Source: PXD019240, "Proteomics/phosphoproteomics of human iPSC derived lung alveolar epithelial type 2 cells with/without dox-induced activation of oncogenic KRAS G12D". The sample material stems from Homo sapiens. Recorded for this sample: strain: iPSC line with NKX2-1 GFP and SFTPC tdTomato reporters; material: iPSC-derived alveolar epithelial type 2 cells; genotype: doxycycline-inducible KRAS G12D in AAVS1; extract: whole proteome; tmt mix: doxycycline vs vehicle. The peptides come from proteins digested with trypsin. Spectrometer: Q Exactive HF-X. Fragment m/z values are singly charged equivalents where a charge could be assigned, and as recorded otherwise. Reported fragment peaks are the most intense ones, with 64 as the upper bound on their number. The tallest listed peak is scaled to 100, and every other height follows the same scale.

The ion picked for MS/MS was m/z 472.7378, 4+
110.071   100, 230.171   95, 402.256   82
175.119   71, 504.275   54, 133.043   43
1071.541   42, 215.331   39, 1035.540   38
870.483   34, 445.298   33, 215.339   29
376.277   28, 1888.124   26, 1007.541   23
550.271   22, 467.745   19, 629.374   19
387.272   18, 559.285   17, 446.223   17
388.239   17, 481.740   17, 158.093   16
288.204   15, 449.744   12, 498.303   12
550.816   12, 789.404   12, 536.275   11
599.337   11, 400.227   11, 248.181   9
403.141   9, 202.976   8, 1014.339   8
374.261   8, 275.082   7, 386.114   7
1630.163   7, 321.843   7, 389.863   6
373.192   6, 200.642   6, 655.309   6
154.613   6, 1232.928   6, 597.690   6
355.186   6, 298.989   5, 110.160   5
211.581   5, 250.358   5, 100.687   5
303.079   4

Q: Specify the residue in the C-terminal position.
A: R, arginine.

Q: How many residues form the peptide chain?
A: The peptide has 13 residues.

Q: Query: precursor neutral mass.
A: Multiplying (m/z − 1.00728) by 4 gives a neutral mass of 1886.922 Da.

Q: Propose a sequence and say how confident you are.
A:
- (tmt)-RTPM(ox)C(cam)AHC(cam)NQVIR, probability 0.99

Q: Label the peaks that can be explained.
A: 110.071 -> imm. H, 230.171 -> cleaved tag, 175.119 -> y1, 133.043 -> imm. C(cam), 1035.540 -> b7-CH4SO, 550.271 -> b7 2+, 629.374 -> y5, 387.272 -> y3, 446.223 -> b5 2+, 481.740 -> b6 2+, 158.093 -> y1-NH3, 288.204 -> y2, 498.303 -> y4-NH3, 789.404 -> y6, 403.141 -> C(cam)NQ internal

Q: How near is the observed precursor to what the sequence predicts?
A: Taking 472.7380 as the calculated m/z, the error equals -0.4 ppm.

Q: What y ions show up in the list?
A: y1, y2, y3, y5 and y6.